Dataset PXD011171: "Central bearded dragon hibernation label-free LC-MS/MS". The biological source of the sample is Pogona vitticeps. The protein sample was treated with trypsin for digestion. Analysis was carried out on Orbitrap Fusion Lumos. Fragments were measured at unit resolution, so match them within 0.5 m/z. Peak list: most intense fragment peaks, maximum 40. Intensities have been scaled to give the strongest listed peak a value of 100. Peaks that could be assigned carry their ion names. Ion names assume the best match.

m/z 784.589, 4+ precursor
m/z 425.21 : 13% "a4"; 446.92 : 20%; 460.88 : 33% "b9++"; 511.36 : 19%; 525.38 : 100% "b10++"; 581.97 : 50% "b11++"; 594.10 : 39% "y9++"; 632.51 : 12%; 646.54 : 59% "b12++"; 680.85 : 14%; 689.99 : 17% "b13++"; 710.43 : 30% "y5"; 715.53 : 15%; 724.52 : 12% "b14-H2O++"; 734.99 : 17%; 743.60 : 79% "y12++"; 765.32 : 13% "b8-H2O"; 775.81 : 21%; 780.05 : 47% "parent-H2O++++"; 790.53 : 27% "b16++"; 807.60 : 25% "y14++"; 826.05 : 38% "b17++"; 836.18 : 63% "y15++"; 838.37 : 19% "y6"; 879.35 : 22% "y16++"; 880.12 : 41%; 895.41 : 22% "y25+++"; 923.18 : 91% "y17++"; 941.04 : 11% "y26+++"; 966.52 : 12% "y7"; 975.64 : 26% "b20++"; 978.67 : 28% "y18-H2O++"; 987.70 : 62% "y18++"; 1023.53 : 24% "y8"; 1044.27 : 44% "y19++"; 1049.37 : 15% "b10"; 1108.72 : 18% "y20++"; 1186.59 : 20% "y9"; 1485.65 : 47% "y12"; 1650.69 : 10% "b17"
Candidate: AEDHGDASHELESSGGAPSDYGQKFLC[Carbamidomethyl]DR, high, 99%
Chemical formula: C129H191N39O51S
Cleavages seen: 16 of 28
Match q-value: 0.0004
Precursor neutral mass: 3134.327 Da
Order taken from the database: A1-D3, G5-H9, P18-D20, F25-R29